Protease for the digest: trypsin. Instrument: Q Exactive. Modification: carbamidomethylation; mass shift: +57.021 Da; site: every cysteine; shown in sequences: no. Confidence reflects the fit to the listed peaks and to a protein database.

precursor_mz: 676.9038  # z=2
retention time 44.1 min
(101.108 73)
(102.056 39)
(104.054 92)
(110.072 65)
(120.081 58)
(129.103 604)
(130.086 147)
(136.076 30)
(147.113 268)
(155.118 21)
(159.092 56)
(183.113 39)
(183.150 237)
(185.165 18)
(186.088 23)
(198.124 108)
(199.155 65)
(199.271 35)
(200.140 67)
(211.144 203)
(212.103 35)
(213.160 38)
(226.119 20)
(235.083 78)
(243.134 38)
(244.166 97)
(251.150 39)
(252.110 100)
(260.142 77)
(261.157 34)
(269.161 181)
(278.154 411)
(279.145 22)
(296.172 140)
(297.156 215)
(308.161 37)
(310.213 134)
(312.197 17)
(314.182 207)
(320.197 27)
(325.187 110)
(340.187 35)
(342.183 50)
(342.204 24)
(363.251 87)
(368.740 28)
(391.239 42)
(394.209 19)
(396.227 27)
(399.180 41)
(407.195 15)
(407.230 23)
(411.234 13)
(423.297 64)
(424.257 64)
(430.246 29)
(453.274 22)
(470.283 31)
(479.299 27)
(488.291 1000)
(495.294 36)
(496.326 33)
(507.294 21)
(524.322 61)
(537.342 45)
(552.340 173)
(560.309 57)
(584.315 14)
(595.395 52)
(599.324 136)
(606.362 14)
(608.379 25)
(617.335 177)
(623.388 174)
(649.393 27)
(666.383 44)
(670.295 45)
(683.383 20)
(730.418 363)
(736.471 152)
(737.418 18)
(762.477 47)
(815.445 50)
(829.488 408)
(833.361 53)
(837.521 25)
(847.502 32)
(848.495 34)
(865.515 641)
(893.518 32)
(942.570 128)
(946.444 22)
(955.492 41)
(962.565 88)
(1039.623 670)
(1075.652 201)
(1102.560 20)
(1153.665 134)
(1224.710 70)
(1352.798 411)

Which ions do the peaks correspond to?
147.113 y1, 278.154 y2, 391.239 y3, 488.291 y4, 617.335 y5, 730.418 y6, 829.488 y7, 942.570 y8, 1039.623 y9, 1153.665 y10, 1224.710 y11, 200.140 b2, 314.182 b3, 411.234 b4, 524.322 b5, 623.388 b6, 312.197 b6²⁺, 736.471 b7, 368.740 b7²⁺, 865.515 b8, 962.565 b9, 1075.652 b10, 129.103 y1-H2O, 130.086 y1-NH3, 260.142 y2-H2O, 470.283 y4-H2O, 599.324 y5-H2O, 183.113 b2-NH3, 296.172 b3-H2O, 297.156 b3-NH3, 394.209 b4-NH3, 507.294 b5-NH3, 606.362 b6-NH3, 847.502 b8-H2O, 848.495 b8-NH3, 424.257 b8-H2O²⁺, 101.108 a1, 496.326 a5, 595.395 a6, 837.521 a8, 1352.798 prec, 183.150 internal PI-CO, 185.165 internal IV-CO, 186.088 internal AN, 211.144 internal PI, 212.103 internal NP, 213.160 internal IV, 243.134 internal LE, 310.213 internal PIV, 325.187 internal NPI, 340.187 internal LEP, 342.183 internal PIM, 342.204 internal VLE, 396.227 internal ANPI, 423.297 internal PIVL, 453.274 internal LEPI, 552.340 internal PIVLE, 649.393 internal PIVLEP, 102.056 immonium E, 104.054 immonium M

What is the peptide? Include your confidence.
{"KANPIVLEPIMK": "very strong"}
Another precursor seems to contribute: NHFAAEYIFNK, 2+, precursor 677.33. Ions: 252.110 b2, 261.157 y2, 399.180 b3, 670.295 b6, 833.361 b7, 946.444 b8, 955.492 y8, 1102.560 y9